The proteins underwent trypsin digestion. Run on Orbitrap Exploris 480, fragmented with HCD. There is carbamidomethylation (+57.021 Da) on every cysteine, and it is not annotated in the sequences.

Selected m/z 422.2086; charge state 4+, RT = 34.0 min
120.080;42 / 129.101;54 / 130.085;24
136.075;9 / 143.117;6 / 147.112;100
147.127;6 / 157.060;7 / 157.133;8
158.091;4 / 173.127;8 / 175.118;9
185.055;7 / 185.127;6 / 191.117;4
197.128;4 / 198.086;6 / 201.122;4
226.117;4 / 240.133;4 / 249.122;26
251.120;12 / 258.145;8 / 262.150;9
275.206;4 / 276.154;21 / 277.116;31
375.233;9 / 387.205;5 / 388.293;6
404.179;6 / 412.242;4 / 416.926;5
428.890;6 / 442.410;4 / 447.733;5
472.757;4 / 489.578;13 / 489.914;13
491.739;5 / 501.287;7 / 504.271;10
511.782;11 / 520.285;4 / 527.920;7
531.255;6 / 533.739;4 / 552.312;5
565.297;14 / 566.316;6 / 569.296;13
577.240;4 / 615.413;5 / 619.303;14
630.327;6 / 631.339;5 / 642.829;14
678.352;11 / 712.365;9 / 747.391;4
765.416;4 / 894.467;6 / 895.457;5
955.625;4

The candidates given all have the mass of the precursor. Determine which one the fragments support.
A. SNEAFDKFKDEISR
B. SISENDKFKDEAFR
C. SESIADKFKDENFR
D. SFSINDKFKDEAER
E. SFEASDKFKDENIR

A: SNEAFDKFKDEISR.

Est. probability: 99%
Assigned peaks: 120.080 is imm. F | 619.303 is y5 | 642.829 is y10^2+ | 569.296 is y9^2+ | 511.782 is y8^2+ | 678.352 is y11^2+ | 504.271 is y4 | 175.118 is y1 | 262.150 is y2 | 375.233 is y3 | 185.055 is b2-NH3 | 428.890 is y10^3+ | 894.467 is y7 | 447.733 is y7^2+ | 158.091 is y1-NH3 | 747.391 is y6